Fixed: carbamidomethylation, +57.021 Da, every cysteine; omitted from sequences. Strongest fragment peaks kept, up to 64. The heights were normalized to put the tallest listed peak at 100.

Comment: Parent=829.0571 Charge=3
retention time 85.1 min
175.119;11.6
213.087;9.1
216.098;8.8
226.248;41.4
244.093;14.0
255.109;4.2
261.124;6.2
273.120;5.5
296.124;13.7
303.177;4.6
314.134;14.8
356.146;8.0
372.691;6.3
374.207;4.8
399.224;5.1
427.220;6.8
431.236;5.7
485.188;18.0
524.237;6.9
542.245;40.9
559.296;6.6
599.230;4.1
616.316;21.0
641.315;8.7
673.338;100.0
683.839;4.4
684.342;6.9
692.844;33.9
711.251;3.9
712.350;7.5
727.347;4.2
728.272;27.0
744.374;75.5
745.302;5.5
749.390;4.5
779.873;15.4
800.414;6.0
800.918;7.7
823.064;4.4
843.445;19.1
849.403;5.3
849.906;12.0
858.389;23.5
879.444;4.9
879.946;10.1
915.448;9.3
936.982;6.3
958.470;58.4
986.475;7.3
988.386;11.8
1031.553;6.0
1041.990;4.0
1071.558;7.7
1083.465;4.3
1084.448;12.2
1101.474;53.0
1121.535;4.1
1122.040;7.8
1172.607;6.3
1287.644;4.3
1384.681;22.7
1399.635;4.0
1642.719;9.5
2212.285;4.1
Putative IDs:
- NEPEEEPYLPDTIDVAGGQQQR	99%
Mods: none
Molecular formula: C105H161N29O41
Error: +3.6 ppm
Intensity explained: 79%
Cleavages seen: 16 of 21
Measured neutral mass: 2484.149 Da
Stretches of unproven order: N1-E2, P3-E5, P7-Y8, P10-D11
Assignments: y1 175.119; int(PD) 213.087; a2 216.098; b2 244.093; int(PY) 261.124; int(PDT-H2O) 296.124; y2 303.177; int(PDT) 314.134; int(EPE) 356.146; y7²⁺ 372.691; int(PYL) 374.207; int(IDVA) 399.224; int(LPDT) 427.220; y3 431.236; int(EPEE) 485.188; int(PDTID) 542.245; y4 559.296; b5 599.230; y5 616.316; int(PDTIDV) 641.315; y6 673.338; y13-H2O²⁺ 683.839; y13-H2O²⁺+i 684.342; y13²⁺ 692.844; b6-NH3 711.251; y7-NH3 727.347; b6 728.272; y7 744.374; int(PEEEPY) 745.302; y14²⁺ 749.390; y8 843.445; y16²⁺ 879.444; y16²⁺+i 879.946; y9 958.470; b8 988.386; y10 1071.558; b9-H2O 1083.465; b9-NH3 1084.448; b9 1101.474; y20²⁺ 1121.535; y20²⁺+i 1122.040; y11 1172.607; y13 1384.681; b14 1642.719

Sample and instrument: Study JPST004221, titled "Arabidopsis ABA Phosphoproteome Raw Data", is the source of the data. Sampled organism(s): Arabidopsis thaliana. enzyme=trypsin. Acquisition: HCD on Q Exactive.